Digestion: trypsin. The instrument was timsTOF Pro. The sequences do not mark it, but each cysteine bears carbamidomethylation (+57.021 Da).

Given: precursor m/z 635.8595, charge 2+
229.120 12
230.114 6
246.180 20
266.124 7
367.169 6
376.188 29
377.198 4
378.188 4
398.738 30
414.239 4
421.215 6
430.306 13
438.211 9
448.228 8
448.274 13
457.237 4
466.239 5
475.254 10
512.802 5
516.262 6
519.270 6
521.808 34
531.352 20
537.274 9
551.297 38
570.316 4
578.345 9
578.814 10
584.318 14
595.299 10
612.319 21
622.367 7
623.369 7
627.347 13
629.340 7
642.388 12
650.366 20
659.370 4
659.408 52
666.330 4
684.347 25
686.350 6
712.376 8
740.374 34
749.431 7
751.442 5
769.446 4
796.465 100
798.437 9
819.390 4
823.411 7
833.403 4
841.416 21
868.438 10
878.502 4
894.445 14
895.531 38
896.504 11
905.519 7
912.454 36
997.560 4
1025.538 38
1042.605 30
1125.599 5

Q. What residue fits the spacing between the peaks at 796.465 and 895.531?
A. The separation is 99.066, consistent with valine (V) at residue mass 99.068.

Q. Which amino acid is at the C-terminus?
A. Lysine (K)

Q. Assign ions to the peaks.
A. 246.180 (y2 +VK) | 430.306 (y4 +AI) | 531.352 (y5 +T) | 659.408 (y6 +Q) | 796.465 (y7 +H) | 398.738 (y7++) | 895.531 (y8 +V) | 448.274 (y8++) | 1042.605 (y9 +F) | 521.808 (y9++) | 578.345 (y10++ +I) | 229.120 (b2 +DI) | 376.188 (b3 +F) | 475.254 (b4 +V) | 612.319 (b5 +H) | 740.374 (b6 +Q) | 841.416 (b7 +T) | 421.215 (b7++) | 912.454 (b8 +A) | 1025.538 (b9 +I) | 642.388 (y6-NH3) | 878.502 (y8-NH3) | 512.802 (y9-H2O++) | 457.237 (b4-H2O) | 823.411 (b7-H2O) | 894.445 (b8-H2O) | 448.228 (b8-NH3++) | 584.318 (a5) | 712.376 (a6) | 627.347 (parent-NH3++) | 230.114 (internal QT) | 266.124 (internal HQ) | 438.211 (internal HQTA) | 466.239 (internal VHQT)

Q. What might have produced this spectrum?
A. {"DIFVHQTAIVK": "99%"}

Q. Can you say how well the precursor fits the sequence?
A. Calculated m/z: 635.8613; error: -2.9 ppm.

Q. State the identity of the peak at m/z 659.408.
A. The ion y6 gives the peak at m/z 659.408; it corresponds to the last 6 residues (QTAIVK), charge 1+.

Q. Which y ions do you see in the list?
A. y2, y4, y5, y6, y7, y8, y9 and y10.

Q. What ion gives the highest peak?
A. The peak at m/z 796.465 belongs to y7, i.e. the last 7 residues (HQTAIVK), charge 1+.